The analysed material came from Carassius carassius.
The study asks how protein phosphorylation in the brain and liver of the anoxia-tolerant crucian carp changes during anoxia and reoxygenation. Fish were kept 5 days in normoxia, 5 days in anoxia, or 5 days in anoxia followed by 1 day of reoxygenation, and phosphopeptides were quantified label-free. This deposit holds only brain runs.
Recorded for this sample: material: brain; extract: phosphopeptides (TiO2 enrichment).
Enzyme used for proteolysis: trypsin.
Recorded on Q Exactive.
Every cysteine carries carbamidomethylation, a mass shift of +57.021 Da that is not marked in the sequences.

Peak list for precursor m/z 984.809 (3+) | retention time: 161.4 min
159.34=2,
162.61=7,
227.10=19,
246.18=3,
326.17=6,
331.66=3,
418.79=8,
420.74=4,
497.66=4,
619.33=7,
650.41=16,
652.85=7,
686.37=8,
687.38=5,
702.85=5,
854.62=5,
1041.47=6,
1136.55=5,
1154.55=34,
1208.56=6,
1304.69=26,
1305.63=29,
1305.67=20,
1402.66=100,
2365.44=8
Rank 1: AMGQQPGEELLPEVAPPPLMT[+79.9663]PDVEVK [90%]
Chemical formula: C127H207N30O44PS2 | Theoretical neutral mass: 2951.4061 Da | Matched intensity: 64% | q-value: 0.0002 | Source protein: Ubiquitin carboxyl-terminal hydrolase (usp5, A0A6P6R423)
Ion assignments: 246.18 [y2 +VK], 686.37 [y6], 1208.56 [y10], 1402.66 [y12 +PP], 1041.47 [b10], 1154.55 [b11 +L], 1304.69 [y12-H3PO4], 652.85 [y12-H3PO4++], 1136.55 [b11-H2O], 227.10 [internal PE], 326.17 [internal PEV]